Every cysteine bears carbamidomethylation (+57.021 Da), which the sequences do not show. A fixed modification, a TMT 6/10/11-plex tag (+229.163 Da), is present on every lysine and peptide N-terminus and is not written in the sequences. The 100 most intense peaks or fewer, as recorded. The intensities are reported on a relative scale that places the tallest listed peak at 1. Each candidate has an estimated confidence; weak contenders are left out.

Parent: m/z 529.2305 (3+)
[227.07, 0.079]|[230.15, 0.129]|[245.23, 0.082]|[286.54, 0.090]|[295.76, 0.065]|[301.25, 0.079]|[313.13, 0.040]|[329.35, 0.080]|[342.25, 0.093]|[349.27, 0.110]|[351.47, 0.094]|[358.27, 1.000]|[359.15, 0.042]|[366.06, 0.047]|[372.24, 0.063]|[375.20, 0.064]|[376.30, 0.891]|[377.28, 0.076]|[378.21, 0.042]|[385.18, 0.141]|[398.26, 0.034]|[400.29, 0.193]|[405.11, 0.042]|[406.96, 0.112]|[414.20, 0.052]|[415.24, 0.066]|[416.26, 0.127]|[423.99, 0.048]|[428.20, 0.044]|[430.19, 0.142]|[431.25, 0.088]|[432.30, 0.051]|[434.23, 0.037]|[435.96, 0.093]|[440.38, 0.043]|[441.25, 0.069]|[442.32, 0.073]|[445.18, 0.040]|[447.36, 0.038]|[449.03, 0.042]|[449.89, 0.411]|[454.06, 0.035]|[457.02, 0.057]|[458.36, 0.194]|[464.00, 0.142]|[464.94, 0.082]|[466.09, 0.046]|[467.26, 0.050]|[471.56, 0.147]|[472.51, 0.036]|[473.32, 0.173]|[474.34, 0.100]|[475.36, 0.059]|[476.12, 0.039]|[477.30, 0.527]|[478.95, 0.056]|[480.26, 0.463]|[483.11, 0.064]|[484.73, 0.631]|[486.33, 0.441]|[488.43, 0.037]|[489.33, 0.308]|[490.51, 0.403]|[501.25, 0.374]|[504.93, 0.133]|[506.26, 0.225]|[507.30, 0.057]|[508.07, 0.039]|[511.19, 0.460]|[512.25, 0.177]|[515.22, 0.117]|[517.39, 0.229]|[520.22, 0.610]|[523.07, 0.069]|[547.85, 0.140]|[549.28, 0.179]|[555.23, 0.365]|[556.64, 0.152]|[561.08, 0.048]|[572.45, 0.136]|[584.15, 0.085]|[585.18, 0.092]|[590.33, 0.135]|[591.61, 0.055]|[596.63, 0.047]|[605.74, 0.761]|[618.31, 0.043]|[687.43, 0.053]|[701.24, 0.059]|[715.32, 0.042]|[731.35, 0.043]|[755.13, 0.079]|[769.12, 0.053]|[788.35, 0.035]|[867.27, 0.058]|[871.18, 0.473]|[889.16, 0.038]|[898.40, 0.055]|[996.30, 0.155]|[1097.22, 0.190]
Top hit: no reliable match
Precursor neutral mass: 1584.670 Da

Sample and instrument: Source organism: Homo sapiens. The sample: strain: HEK293T; material: cells; extract: phosphopeptide enrichment (Fe-NTA); fraction: 2. Proteins were subjected to digestion with trypsin. Mass spectrometer Orbitrap Fusion Lumos, fragmentation CID. Expect fragment mass errors of up to 0.5 m/z.